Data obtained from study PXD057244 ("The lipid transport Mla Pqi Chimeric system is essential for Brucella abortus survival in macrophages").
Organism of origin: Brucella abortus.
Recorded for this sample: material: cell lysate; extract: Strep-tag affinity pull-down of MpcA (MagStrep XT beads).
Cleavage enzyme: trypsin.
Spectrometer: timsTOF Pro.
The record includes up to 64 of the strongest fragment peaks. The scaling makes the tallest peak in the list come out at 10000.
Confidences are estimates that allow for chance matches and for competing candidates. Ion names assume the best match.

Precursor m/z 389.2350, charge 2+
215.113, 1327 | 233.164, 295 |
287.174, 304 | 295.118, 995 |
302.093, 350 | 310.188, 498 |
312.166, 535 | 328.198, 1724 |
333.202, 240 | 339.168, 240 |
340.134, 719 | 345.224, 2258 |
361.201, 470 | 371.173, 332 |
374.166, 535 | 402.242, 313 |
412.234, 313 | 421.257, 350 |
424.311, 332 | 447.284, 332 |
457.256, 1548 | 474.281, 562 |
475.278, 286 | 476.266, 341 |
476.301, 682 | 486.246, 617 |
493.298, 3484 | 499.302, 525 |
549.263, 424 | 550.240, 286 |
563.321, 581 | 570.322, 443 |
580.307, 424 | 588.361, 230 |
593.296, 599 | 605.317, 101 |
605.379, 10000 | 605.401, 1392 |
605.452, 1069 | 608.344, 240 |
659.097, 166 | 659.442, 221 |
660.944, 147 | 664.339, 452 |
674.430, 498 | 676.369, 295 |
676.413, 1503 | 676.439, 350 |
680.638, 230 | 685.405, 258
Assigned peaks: 345.224: y3+, 605.379: y5+, 676.413: y6+, 215.113: y2-NH3+, 328.198: y3-NH3+, 474.281: y4-H2O+, 588.361: y5-NH3+
Ranked matches:
1) TALFLGR (likely, 80%)
Precursor neutral mass: 776.455 Da